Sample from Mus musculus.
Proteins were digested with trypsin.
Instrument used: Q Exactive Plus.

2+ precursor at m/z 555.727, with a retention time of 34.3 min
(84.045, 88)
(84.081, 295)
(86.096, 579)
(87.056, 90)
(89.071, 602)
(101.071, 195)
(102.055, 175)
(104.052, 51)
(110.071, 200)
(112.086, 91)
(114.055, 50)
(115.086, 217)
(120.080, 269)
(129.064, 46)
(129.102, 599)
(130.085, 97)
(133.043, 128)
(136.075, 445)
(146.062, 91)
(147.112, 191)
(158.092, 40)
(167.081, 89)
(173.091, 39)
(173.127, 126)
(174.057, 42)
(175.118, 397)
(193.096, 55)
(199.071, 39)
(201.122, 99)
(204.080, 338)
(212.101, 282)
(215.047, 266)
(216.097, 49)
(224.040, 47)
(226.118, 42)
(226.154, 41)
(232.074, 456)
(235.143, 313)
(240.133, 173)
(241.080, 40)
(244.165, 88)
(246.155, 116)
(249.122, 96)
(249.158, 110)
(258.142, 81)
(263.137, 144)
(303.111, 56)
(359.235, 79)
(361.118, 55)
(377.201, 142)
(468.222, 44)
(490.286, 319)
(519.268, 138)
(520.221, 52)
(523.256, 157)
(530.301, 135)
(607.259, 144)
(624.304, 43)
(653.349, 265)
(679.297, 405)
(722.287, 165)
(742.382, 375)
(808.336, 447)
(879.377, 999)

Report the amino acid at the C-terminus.
Arginine [R].

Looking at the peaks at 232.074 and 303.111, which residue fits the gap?
The two peaks differ by 71.037; this matches alanine (A), residue mass 71.037.

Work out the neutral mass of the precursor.
Subtract 1.00728 from the m/z and multiply the result by 2: 1109.439 Da.

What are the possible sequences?
AC(cam)AEC(cam)C(cam)LAR
Chance of being right: 99%

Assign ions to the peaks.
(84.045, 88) Imm-E-H2O
(84.081, 295) n/a
(86.096, 579) Imm-L/I
(87.056, 90) n/a
(89.071, 602) n/a
(101.071, 195) n/a
(102.055, 175) Imm-E
(104.052, 51) n/a
(110.071, 200) n/a
(112.086, 91) Imm-R-NH3
(114.055, 50) n/a
(115.086, 217) n/a
(120.080, 269) n/a
(129.064, 46) n/a
(129.102, 599) n/a
(130.085, 97) n/a
(133.043, 128) Imm-C(cam)
(136.075, 445) n/a
(146.062, 91) n/a
(147.112, 191) n/a
(158.092, 40) y_1-NH3
(167.081, 89) n/a
(173.091, 39) n/a
(173.127, 126) n/a
(174.057, 42) n/a
(175.118, 397) y_1
(193.096, 55) n/a
(199.071, 39) n/a
(201.122, 99) n/a
(204.080, 338) a_2
(212.101, 282) n/a
(215.047, 266) n/a
(216.097, 49) n/a
(224.040, 47) n/a
(226.118, 42) n/a
(226.154, 41) n/a
(232.074, 456) b_2
(235.143, 313) n/a
(240.133, 173) n/a
(241.080, 40) n/a
(244.165, 88) n/a
(246.155, 116) y_2
(249.122, 96) n/a
(249.158, 110) n/a
(258.142, 81) n/a
(263.137, 144) n/a
(303.111, 56) b_3
(359.235, 79) y_3
(361.118, 55) int C(cam)AE
(377.201, 142) n/a
(468.222, 44) n/a
(490.286, 319) n/a
(519.268, 138) y_4
(520.221, 52) n/a
(523.256, 157) n/a
(530.301, 135) n/a
(607.259, 144) n/a
(624.304, 43) n/a
(653.349, 265) n/a
(679.297, 405) y_5
(722.287, 165) n/a
(742.382, 375) n/a
(808.336, 447) y_6
(879.377, 999) y_7

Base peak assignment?
The identity of the m/z 879.377 peak is y_7: the last 7 residues (AECCLAR), charge 1+.